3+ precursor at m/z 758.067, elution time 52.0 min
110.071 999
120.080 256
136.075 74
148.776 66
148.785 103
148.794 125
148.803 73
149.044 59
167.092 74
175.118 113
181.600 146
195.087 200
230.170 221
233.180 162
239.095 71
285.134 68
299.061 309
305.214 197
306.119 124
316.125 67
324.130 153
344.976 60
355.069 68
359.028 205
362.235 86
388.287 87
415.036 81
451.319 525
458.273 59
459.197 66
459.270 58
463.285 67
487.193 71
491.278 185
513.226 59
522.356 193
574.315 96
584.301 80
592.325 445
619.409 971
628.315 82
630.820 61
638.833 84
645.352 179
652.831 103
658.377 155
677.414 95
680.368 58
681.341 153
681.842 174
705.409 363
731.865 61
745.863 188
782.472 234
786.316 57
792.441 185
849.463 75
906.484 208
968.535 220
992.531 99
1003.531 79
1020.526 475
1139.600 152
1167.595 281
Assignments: 451.32 = y1, 522.36 = y2, 619.41 = y3, 782.47 = y4, 968.54 = y6, 362.24 = b1, 491.28 = b2, 592.33 = b3, 705.41 = b4, 792.44 = b5, 849.46 = b6, 906.48 = b7, 1020.53 = b8, 1167.60 = b9, 652.83 = b10++, 681.34 = b11++, 745.86 = b12++, 574.32 = b3-H2O, 463.29 = a2, 677.41 = a4, 992.53 = a8, 1139.60 = a9, 167.09 = int. HG-CO, 195.09 = int. HG, 285.13 = int. FH, 306.12 = int. HGE-H2O, 316.13 = int. SGGN, 324.13 = int. HGE, 487.19 = int. HGEY, 110.07 = imm. H, 120.08 = imm. F, 136.08 = imm. Y, 305.21 = tag ion, 681.84 = b11++ isotope
Best candidate: [+304.2071]-GETISGGNFHGEYPAK[+304.2071]
Estimated confidence: confident, 99%
Modified residues: a TMTpro tag on the N-terminus and a TMTpro tag on K16
Formula: C89[13C]14H156N22[15N]4O31
Matched intensity: 72%
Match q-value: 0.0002
Neutral mass: 2271.179 Da
Residues the ladder does not order: none

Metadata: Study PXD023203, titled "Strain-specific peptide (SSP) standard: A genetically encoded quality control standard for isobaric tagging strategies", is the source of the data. Biological source: Mus musculus. Sample details: material: liver; mixed channels: liver from 8 mouse strains (129S1/SvImJ, A/J, C57BL/6J, CAST/EiJ, NOD/ShiLtJ, NZO/HlLtJ, PWK/PhJ, WSB/EiJ). Proteins were subjected to digestion with trypsin. Fragmentation: HCD; instrument: Orbitrap Eclipse.